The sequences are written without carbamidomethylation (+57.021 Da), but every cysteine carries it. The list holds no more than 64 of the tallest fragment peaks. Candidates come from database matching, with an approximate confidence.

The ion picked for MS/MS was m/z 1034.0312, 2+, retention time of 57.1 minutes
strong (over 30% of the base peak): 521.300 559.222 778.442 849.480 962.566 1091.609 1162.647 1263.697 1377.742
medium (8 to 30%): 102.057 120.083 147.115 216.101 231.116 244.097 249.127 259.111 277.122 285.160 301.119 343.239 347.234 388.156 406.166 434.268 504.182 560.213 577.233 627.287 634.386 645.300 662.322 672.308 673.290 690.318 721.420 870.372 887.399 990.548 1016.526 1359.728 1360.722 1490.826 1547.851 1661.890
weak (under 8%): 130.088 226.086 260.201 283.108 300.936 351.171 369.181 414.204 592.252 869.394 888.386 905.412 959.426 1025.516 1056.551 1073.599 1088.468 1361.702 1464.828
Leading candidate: EFENGLNTAEIAGSISSSLK, probability 99%
Modified residues: none | Calculated mass: 2066.0168 Da | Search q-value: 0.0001 | Protein match: Threonine--tRNA ligase (thrS, A0A2X0S0J4) | Position in protein: 12-31 | Taxon: Brochothrix thermosphacta | Neutral mass: 2066.048 Da | Order taken from the database: E1-F2
Ion assignments:
ion	m/z
y9	849.480
y8	778.442
y14	1377.742
y11	1091.609
y12	1162.647
y10	962.566
b5-H2O	559.222
y5	521.300
y13	1263.697
a2	249.127
b2	277.122
b2-H2O	259.111
y16	1547.851
y14-NH3	1360.722
y4	434.268
b5	577.233
y6	634.386
y7	721.420
y1	147.115
b6-NH3	673.290
y3	347.234
internal EN	244.097
y14-H2O	1359.728
y15	1490.826
b3-H2O	388.156
b6	690.318
internal ENG	301.119
b6-H2O	672.308
internal NGL	285.160
b8-H2O	887.399
b3	406.166
a1	102.057
internal NT	216.101
a6	662.322
y17	1661.890
immonium F	120.083
b8-NH3	888.386
internal EN-H2O	226.086
prec-NH3(2+)	1025.516
internal ENGL	414.204
y1-NH3	130.088
y11-H2O	1073.599
y2	260.201
internal ENG-H2O	283.108
b10-NH3	1088.468
b8	905.412
b9-NH3	959.426

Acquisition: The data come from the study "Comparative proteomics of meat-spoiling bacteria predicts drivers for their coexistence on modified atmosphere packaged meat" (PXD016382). Experimental condition: material: bacterial cells; medium: meat simulation medium; time: exponential growth phase. The protease here was trypsin. How were the spectra acquired? On Q Exactive HF-X, using HCD.